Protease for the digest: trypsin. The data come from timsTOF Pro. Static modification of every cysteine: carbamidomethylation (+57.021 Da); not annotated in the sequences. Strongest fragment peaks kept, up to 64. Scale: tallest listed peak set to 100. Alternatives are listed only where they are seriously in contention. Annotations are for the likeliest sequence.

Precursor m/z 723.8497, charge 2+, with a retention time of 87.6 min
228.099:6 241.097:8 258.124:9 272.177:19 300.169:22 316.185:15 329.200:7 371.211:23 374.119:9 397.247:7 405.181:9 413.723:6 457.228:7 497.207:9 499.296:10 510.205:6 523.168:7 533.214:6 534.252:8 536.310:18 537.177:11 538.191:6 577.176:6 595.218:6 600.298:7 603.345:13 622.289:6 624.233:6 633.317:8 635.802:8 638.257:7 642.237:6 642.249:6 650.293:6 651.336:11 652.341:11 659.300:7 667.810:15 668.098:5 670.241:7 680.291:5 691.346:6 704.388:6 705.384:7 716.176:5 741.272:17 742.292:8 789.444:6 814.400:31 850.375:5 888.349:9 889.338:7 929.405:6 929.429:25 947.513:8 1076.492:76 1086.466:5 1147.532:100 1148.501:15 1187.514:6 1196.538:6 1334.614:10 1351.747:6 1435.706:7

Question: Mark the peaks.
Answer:
- 536.310: y(4)
- 651.336: y(5)
- 814.400: y(6)
- 929.429: y(7)
- 1076.492: y(8)
- 1147.532: y(9)
- 300.169: b(2)
- 371.211: b(3)
- 1187.514: b(9)
- 633.317: y(5)-H2O
- 272.177: a(2)
- 258.124: internal WA
- 497.207: internal AFDY
- 523.168: internal DYDE

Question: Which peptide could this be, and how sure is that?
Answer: IWAFDYDEFLK - very high, 99%

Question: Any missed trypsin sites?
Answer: None present.

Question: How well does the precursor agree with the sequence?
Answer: By calculation the m/z is 723.8506, which means an error of -1.3 ppm.